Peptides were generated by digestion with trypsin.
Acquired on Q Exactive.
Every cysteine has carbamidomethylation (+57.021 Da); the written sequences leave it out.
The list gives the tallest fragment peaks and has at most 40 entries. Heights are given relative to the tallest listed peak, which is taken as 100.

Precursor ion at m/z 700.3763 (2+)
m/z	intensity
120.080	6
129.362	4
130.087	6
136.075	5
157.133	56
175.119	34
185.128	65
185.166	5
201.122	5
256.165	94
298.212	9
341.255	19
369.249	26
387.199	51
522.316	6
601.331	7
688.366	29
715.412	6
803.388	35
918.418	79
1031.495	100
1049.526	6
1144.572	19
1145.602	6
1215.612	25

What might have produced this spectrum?
  ALAILDDSTIPDR (confidence 99%)

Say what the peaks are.
a2 157.13, y1 175.12, b2 185.13, b3 256.17, internal-LAI 298.21, a4 341.26, b4 369.25, y3 387.20, y5 601.33, y6 688.37, y7 803.39, y8 918.42, y9 1031.50, y10 1144.57, y11 1215.61

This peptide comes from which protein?
GGDEF domain-containing protein (RAM_42285, A0A9R0P604), residues 136 to 148.

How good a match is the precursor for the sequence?
The m/z calculates to 700.3750, so the error is +1.8 ppm.

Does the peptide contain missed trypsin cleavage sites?
It has none.

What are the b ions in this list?
b2, b3 and b4.